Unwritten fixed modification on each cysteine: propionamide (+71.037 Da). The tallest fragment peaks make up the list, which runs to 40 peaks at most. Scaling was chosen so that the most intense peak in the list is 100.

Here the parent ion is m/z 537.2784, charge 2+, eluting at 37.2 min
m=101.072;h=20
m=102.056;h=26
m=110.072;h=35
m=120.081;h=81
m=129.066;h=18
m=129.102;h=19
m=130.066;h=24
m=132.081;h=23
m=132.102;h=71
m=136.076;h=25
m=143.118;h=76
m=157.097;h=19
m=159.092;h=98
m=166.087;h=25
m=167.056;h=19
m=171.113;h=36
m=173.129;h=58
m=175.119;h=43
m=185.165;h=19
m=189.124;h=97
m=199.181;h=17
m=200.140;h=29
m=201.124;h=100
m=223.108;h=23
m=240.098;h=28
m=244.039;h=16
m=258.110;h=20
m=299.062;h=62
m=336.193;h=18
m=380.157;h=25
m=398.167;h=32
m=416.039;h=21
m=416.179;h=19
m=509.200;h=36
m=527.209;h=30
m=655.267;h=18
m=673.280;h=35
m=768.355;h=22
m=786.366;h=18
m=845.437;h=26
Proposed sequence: EQGTEQLVGL (99%)
Modified residues: none | Molecular formula: C45H76N12O18 | Theoretical neutral mass: 1072.5401 Da | Bonds covered: 6 of 9 | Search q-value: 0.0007 | Precursor neutral mass: 1072.542 Da | Specificity: one end was not made by the enzyme | Stretches of unproven order: E1-Q2, G3-T4, E5-Q6
Annotated peaks:
m=101.072;h=20 <imm. Q>
m=102.056;h=26 <a1>
m=110.072;h=35 <none>
m=120.081;h=81 <none>
m=129.066;h=18 <none>
m=129.102;h=19 <none>
m=130.066;h=24 <none>
m=132.081;h=23 <none>
m=132.102;h=71 <y1>
m=136.076;h=25 <none>
m=143.118;h=76 <none>
m=157.097;h=19 <none>
m=159.092;h=98 <none>
m=166.087;h=25 <none>
m=167.056;h=19 <none>
m=171.113;h=36 <y2-H2O>
m=173.129;h=58 <none>
m=175.119;h=43 <none>
m=185.165;h=19 <none>
m=189.124;h=97 <y2>
m=199.181;h=17 <none>
m=200.140;h=29 <none>
m=201.124;h=100 <none>
m=223.108;h=23 <none>
m=240.098;h=28 <b2-H2O>
m=244.039;h=16 <none>
m=258.110;h=20 <b2>
m=299.062;h=62 <none>
m=336.193;h=18 <none>
m=380.157;h=25 <none>
m=398.167;h=32 <b4-H2O>
m=416.039;h=21 <none>
m=416.179;h=19 <b4>
m=509.200;h=36 <none>
m=527.209;h=30 <b5-H2O>
m=655.267;h=18 <b6-H2O>
m=673.280;h=35 <b6>
m=768.355;h=22 <b7-H2O>
m=786.366;h=18 <b7>
m=845.437;h=26 <none>

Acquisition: Enzymatic digestion was performed using trypsin. Mass spectrometer: Q Exactive.